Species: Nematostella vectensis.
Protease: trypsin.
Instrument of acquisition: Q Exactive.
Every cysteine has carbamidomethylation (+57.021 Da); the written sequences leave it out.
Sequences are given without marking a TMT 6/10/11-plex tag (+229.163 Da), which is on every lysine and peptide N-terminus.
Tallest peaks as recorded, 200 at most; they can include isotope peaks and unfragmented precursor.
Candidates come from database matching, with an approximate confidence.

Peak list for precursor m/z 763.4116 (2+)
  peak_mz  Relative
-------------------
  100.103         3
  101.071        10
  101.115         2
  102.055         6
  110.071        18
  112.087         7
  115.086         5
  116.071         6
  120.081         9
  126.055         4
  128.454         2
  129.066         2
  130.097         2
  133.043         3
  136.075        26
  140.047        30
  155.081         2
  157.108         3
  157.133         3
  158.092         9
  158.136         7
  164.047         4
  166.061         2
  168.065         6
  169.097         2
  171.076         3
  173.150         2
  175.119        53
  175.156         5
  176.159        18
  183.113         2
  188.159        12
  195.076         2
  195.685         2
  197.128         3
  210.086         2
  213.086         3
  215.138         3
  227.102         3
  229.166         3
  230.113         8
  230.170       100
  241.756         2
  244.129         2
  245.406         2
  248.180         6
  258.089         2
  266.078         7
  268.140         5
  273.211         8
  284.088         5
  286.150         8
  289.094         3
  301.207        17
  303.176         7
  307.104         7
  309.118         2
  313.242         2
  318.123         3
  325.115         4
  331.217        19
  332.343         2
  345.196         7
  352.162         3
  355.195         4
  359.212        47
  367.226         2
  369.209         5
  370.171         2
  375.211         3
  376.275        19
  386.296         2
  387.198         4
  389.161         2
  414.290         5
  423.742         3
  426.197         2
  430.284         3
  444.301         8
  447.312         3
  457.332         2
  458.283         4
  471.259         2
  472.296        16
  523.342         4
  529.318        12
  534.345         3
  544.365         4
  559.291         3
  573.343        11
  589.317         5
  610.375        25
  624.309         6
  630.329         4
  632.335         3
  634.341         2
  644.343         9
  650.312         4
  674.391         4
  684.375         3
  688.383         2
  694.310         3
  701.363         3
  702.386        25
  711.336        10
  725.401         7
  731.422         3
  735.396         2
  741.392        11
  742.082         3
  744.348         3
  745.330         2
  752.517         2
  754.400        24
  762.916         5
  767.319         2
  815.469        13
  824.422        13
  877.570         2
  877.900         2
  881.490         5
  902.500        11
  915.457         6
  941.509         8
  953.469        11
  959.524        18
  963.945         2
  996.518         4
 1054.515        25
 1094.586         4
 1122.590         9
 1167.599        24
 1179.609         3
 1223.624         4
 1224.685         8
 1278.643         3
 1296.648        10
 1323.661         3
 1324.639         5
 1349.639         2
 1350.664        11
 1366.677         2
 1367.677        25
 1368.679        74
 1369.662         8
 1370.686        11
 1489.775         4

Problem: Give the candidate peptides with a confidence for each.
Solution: EITELSGYTQR
Assignment confidence: good

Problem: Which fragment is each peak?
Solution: 101.071 = immonium Q, 102.055 = immonium E, 112.087 = immonium R-NH3, 136.075 = immonium Y, 157.108 = y(1)-H2O, 158.092 = y(1)-NH3, 175.119 = y(1), 230.170 = whole tag, 286.150 = y(2)-NH3, 303.176 = y(2), 331.217 = a(1), 359.212 = b(1), 387.198 = y(3)-NH3, 444.301 = a(2), 472.296 = b(2), 573.343 = b(3), 624.309 = y(5), 674.391 = a(4), 684.375 = b(4)-H2O, 694.310 = y(6)-NH3, 702.386 = b(4), 711.336 = y(6), 754.400 = precursor-H2O++, 815.469 = b(5), 824.422 = y(7), 902.500 = b(6), 941.509 = b(7)-H2O, 953.469 = y(8), 959.524 = b(7), 1054.515 = y(9), 1094.586 = a(8), 1122.590 = b(8), 1167.599 = y(10), 1223.624 = b(9)

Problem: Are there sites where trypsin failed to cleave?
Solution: The peptide contains none.

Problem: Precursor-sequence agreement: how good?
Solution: m/z calculated: 763.4066. Resulting error: +6.5 ppm.